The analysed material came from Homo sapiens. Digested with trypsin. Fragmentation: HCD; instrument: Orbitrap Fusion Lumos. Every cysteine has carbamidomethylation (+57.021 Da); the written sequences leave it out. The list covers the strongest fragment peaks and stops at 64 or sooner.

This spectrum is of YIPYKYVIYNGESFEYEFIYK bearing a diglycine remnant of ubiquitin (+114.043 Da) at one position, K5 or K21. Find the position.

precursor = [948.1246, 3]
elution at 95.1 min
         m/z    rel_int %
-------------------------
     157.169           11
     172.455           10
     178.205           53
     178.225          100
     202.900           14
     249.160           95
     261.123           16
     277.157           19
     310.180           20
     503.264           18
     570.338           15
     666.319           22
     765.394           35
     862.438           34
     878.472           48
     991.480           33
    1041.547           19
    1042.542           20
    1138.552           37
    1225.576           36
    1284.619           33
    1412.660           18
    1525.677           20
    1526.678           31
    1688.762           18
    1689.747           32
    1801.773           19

Fits K5, not K21: y6 at 862.438, y8 at 1138.552 and y9 at 1225.576. The modified residue is K5: YIPYK[GG]YVIYNGESFEYEFIYK.

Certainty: 99%
Fragment annotation: 249.160 is a2; 261.123 is PY internal; 277.157 is b2; 310.180 is y2; 503.264 is PYK[GG] internal; 570.338 is y4; 765.394 is PYK[GG]YV internal; 862.438 is y6; 991.480 is y7; 1041.547 is b7; 1042.542 is b7 isotope; 1138.552 is y8; 1225.576 is y9; 1525.677 is y12; 1526.678 is y12 isotope; 1688.762 is y13